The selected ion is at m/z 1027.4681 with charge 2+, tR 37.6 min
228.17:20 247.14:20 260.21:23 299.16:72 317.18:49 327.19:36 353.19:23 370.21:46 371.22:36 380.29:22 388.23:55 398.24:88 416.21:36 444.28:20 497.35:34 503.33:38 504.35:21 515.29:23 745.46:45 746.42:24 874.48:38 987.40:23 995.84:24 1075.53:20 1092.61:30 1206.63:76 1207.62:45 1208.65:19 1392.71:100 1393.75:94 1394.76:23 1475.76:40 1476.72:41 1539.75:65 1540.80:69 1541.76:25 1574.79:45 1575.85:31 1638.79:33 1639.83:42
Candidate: ASGTVVM[Oxidation]WNW[Dioxidation]ENQDQLK
P(correct): 90%
Next best: n/a
PTMs: oxidation on M7 and dioxidation on W10 | Precursor mass error: +0.3 ppm | Share of listed intensity explained: 68% | Bond coverage: 11 of 16 | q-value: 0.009 | Source protein: Extracellular solute-binding protein family 1 (Ccel_2112, B8I424) | Location: 59-75 | Organism: Ruminiclostridium cellulolyticum | Residues whose order the peaks leave open: A1-T4, N12-Q13, L16-K17
Fragment assignments:
260.21 y2
299.16 b4-H2O
317.18 b4
370.21 y3-H2O
388.23 y3
398.24 b5-H2O
416.21 b5
497.35 b6-H2O
503.33 y4
515.29 b6
745.46 y6
746.42 y6 M+1
874.48 y7
1075.53 y8-NH3
1092.61 y8
1206.63 y9
1207.62 y9 M+1
1392.71 y10
1393.75 y10 M+1
1539.75 y11
1540.80 y11 M+1
1638.79 y12

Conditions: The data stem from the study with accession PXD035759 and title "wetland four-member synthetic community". Sample details: organism: Ruminiclostridium cellulolyticum + Desulfovibrio vulgaris + Methanospirillum hungatei + Methanosaeta concilii; strain: H10 + Hildenborough + JF-1 + GP6; material: cells (quad-culture cell pellet); medium: modified VM medium with 10 g/L cellulose. Proteins were digested with trypsin. The instrument was LTQ Orbitrap Elite, and the fragmentation method was HCD. The fragment scans are low resolution (about ±0.5 m/z).